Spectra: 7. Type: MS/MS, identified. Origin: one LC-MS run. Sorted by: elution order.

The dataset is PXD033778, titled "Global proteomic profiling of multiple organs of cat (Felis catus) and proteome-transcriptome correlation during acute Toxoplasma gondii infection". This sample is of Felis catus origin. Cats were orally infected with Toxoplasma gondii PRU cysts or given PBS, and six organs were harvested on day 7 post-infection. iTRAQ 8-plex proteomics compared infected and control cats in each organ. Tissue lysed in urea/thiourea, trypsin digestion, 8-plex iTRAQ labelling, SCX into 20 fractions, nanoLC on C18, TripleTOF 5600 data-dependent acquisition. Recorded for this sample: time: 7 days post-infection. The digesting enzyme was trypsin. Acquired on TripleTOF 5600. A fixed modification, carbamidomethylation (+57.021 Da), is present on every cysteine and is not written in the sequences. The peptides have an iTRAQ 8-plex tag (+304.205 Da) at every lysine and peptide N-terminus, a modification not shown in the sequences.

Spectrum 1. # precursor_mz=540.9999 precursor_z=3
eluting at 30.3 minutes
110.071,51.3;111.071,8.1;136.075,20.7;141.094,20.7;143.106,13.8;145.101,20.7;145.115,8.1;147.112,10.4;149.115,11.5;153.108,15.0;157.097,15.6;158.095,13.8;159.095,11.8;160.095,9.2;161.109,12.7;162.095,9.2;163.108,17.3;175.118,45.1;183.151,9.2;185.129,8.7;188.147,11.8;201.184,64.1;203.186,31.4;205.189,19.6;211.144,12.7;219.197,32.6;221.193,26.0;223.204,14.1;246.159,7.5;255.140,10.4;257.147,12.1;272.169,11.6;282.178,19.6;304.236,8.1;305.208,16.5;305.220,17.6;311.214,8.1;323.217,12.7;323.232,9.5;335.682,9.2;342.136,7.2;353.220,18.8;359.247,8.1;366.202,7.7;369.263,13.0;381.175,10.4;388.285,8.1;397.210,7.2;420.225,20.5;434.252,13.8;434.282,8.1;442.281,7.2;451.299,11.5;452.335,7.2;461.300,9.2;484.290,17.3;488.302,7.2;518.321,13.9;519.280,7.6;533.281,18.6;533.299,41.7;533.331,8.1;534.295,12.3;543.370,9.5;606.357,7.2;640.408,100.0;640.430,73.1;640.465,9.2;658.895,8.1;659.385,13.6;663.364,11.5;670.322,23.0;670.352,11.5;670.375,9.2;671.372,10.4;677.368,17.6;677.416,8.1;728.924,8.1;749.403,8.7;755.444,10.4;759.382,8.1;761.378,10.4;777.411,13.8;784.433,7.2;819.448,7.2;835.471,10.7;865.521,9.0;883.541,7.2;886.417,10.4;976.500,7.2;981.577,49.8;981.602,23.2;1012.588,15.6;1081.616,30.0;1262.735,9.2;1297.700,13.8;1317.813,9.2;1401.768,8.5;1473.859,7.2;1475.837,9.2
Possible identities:
- EKDPLAALR (almost certain, 99%)
Annotation: y1 175.118 | y3 359.247 | y5 543.370 | y6 640.408 | y7 755.444 | b1 434.252 | b3 981.577 | b6 1262.735 | y1-NH3 158.095 | b7-NH3^2+ 658.895

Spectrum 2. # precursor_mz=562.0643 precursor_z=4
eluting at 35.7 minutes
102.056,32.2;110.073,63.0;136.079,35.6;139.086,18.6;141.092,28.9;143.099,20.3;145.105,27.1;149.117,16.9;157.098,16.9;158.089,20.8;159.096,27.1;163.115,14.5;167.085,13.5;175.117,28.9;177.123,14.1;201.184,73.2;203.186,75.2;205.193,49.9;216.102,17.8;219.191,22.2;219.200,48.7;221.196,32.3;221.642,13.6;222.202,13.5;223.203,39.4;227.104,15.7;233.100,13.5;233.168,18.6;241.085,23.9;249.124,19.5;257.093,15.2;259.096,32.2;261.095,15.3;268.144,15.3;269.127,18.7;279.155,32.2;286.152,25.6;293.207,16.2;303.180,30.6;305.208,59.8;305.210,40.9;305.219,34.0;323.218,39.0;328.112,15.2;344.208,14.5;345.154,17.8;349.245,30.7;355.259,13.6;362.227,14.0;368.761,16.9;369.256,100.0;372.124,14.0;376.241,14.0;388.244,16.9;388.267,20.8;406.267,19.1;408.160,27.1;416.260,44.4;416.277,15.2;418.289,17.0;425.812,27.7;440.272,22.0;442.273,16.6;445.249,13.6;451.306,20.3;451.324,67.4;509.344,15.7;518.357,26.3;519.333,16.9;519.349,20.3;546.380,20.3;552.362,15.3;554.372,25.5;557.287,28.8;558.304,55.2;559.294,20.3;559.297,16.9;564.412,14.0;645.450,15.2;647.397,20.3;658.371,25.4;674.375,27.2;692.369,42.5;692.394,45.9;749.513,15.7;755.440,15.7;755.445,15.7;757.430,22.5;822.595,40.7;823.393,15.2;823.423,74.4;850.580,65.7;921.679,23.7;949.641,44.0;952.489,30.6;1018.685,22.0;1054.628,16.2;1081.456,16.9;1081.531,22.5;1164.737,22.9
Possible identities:
- KLVSQEEMEFIQR (almost certain, 99%)
Annotation: y1 175.117 | y2 303.180 | y3 416.260 | y5 692.369 | y6 823.423 | b1^2+ 369.256 | b2 850.580 | b3 949.641 | b5 1164.737 | b6^2+ 647.397 | y1-NH3 158.089 | y2-NH3 286.152 | b4-H2O 1018.685 | a2 822.595 | a3 921.679 | cleaved tag 305.210

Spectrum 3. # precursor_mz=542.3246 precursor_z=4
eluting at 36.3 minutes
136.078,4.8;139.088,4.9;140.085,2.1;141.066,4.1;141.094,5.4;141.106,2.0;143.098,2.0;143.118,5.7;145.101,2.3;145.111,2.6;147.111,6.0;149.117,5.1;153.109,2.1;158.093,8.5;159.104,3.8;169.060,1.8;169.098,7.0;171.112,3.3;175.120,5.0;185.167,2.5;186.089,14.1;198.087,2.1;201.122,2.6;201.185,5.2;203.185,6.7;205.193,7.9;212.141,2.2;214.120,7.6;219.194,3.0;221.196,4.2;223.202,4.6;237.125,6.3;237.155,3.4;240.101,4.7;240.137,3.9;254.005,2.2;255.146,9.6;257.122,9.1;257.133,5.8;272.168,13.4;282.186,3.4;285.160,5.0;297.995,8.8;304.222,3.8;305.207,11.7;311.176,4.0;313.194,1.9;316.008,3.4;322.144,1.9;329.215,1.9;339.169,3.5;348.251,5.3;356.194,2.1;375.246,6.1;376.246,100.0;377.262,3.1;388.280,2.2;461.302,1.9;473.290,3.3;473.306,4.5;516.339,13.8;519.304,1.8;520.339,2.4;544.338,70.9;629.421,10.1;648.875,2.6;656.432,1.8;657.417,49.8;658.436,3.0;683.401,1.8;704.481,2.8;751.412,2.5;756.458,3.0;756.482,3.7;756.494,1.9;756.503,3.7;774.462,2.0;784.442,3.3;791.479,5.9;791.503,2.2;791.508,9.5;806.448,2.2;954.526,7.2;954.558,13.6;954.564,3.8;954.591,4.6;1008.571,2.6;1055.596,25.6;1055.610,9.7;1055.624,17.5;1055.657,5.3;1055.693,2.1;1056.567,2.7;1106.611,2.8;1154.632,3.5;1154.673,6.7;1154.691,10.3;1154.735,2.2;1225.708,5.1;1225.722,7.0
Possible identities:
- APALVNAAVTYSKPR (almost certain, 99%)
Annotation: y1 175.120 | y2 272.168 | y3 704.481 | y4 791.503 | y5 954.564 | y6 1055.610 | y7 1154.691 | y8 1225.722 | y9^2+ 648.875 | b1 376.246 | b2 473.306 | b3 544.338 | b4 657.417 | b5 756.494 | y1-NH3 158.093 | y2-NH3 255.146 | y6-H2O^2+ 519.304 | a1 348.251 | a3 516.339 | AV-CO internal 143.118 | PA internal 169.098 | AV internal 171.112 | NA internal 186.089 | VT internal 201.122 | VN internal 214.120 | NAA internal 257.122 | VNAA internal 356.194 | SK internal 520.339 | YSK internal 683.401 | immonium Y 136.078

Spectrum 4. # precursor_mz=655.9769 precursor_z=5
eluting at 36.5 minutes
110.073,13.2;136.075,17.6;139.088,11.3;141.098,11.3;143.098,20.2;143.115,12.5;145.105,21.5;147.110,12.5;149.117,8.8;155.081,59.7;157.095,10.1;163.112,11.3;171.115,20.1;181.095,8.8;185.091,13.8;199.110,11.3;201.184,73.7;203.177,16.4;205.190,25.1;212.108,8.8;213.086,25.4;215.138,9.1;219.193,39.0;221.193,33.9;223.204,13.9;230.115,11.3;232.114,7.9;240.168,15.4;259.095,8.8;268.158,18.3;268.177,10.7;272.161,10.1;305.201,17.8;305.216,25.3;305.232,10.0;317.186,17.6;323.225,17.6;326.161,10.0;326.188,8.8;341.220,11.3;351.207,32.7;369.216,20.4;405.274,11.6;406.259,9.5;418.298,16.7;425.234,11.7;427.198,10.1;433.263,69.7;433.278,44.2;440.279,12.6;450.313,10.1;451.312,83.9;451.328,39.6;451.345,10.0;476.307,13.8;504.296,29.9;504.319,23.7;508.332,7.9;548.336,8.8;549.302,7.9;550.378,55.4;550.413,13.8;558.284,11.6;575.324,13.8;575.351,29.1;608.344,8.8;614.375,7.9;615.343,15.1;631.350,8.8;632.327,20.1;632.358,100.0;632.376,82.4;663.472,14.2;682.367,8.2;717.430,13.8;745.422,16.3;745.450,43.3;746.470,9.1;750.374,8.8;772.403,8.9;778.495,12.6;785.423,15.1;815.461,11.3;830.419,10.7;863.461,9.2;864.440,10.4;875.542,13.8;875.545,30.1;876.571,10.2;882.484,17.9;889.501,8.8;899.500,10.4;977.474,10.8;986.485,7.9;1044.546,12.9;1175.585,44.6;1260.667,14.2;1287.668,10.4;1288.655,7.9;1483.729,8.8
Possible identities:
- QAAGIPGITPTEEKDGNLPDIVK (highly likely, 90%)
Annotation: y1 451.312 | y2 550.378 | y3 663.472 | y4 778.495 | y5 875.545 | b1 433.278 | b3 575.351 | b4 632.358 | b5 745.450 | b4-NH3 615.343 | b7-NH3 882.484 | a1 405.274 | a2 476.307 | GIT internal 272.161

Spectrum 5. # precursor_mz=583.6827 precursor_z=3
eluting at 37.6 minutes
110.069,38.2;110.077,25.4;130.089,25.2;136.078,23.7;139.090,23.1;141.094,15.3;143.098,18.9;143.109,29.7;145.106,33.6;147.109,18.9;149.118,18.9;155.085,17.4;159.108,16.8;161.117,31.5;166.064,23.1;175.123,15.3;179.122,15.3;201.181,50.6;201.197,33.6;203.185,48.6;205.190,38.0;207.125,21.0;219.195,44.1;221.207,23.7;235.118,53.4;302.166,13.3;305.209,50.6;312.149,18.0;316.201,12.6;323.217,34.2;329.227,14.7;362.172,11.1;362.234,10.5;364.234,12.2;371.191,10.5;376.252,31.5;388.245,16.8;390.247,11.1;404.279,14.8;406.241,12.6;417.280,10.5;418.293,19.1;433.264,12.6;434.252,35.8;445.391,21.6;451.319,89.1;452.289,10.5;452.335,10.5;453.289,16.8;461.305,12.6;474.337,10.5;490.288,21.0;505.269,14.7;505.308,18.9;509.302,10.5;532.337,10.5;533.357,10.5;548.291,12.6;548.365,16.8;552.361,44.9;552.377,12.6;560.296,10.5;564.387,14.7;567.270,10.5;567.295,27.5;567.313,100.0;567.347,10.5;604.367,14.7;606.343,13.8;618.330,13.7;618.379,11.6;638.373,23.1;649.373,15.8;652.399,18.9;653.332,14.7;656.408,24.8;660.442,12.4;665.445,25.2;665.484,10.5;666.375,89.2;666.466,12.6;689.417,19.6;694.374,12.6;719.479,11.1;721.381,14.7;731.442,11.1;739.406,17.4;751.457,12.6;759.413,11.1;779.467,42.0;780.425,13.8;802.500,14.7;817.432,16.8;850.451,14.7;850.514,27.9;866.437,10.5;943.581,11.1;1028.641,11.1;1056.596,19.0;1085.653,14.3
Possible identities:
- FDVLAPHLTK (almost certain, 99%)
Annotation: y1 451.319 | y2 552.361 | y3 665.445 | y4 802.500 | y9^3+ 433.264 | b1 452.289 | b2 567.313 | b3 666.375 | b4 779.467 | b5 850.514 | a3 638.373 | immonium H 110.069

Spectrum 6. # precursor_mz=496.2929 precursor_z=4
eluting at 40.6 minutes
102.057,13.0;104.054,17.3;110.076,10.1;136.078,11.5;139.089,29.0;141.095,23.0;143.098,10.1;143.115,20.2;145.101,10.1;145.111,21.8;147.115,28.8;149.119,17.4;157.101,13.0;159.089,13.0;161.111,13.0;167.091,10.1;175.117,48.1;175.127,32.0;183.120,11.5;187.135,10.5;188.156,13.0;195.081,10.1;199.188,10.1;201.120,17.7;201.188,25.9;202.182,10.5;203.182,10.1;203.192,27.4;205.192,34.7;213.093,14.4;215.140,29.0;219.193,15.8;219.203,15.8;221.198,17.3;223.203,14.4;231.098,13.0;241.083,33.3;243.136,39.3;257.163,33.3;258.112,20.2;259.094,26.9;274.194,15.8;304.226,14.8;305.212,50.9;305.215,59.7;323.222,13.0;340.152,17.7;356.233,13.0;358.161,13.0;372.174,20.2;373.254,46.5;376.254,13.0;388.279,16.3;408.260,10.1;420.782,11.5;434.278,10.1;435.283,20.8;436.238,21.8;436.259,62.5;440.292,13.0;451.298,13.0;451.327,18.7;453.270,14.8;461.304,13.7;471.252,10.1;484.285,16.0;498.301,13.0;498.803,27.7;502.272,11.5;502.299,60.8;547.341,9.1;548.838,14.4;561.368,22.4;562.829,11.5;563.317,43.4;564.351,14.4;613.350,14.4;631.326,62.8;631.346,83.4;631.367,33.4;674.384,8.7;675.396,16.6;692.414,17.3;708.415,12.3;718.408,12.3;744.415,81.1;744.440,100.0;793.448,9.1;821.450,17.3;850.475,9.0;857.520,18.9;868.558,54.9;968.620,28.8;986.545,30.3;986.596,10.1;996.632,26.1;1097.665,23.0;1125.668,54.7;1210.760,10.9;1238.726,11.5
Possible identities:
- MKQEILEEVVR (almost certain, 99%)
Annotation: y1 175.117 | y3 373.254 | y3^2+ 187.135 | y4 502.299 | y5 631.346 | y6 744.415 | y7 857.520 | y8 986.545 | b1 436.259 | b2 868.558 | b3^2+ 498.803 | b4 1125.668 | b5 1238.726 | y2-NH3 257.163 | y3-NH3 356.233 | y4-H2O 484.285 | y4-NH3^2+ 243.136 | a1 408.260 | a3 968.620 | a4 1097.665 | EEV-H2O internal 340.152 | EEV internal 358.161 | LEE internal 372.174 | immonium M 104.054 | cleaved tag 305.212

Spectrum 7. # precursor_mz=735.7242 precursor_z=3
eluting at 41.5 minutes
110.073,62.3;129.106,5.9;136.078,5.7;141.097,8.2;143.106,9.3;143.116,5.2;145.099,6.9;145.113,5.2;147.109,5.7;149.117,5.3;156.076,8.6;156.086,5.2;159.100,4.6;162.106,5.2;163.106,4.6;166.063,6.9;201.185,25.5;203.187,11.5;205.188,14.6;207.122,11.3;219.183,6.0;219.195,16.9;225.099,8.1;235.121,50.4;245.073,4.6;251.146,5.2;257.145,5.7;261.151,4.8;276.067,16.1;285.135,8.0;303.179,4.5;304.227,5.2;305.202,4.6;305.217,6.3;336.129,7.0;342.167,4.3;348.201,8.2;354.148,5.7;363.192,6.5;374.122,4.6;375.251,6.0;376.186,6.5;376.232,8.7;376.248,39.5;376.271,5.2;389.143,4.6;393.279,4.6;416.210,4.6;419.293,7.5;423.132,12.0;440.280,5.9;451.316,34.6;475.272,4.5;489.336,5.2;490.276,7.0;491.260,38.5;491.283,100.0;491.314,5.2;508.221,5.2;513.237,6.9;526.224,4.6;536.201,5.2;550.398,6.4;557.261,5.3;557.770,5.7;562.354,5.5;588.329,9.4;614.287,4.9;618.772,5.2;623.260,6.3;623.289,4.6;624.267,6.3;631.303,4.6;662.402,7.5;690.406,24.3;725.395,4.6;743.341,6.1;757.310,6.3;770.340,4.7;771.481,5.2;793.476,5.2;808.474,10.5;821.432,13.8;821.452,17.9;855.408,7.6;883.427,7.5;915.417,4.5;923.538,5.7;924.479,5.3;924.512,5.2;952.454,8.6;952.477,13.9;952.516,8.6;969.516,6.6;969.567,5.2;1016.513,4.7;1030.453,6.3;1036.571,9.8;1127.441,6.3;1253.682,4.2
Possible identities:
- ALSNMMHFGGYIQK (almost certain, 99%)
Annotation: y1 451.316 | y6 969.567 | y8 1253.682 | b1 376.248 | b2 489.336 | b4 690.406 | b5 821.452 | b6 952.477 | y2-NH3 562.354 | immonium H 110.073 | immonium Y 136.078